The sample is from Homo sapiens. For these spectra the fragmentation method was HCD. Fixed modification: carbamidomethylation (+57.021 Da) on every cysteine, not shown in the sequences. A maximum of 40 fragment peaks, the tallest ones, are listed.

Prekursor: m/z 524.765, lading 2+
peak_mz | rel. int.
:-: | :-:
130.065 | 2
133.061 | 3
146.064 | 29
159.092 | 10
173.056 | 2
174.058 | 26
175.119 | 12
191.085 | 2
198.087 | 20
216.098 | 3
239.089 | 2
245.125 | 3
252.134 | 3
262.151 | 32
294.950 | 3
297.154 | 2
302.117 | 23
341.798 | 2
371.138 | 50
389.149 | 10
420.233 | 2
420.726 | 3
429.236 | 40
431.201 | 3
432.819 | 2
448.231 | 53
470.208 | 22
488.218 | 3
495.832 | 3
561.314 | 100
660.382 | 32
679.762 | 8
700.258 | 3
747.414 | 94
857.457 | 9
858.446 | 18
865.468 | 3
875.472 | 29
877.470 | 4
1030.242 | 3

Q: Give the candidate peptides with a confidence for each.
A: (+42.01)-MQSVLWSR
Estimated confidence: near certain
Competing matches: none close

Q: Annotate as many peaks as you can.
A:
y4 561.314
y6 747.414
y3 448.231
b3-H2O 371.138
y7-H2O²⁺ 429.236
y5 660.382
y2 262.151
y7 875.472
a1 146.064
b1 174.058
b2 302.117
b4-H2O 470.208
internal-QS-H2O 198.087
y7-NH3 858.446
y1 175.119
immonium W 159.092
b3 389.149
y7-H2O 857.457
y3-NH3 431.201
internal-QS 216.098
b4 488.218
y2-NH3 245.125

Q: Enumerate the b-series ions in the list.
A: b1, b2, b3 and b4.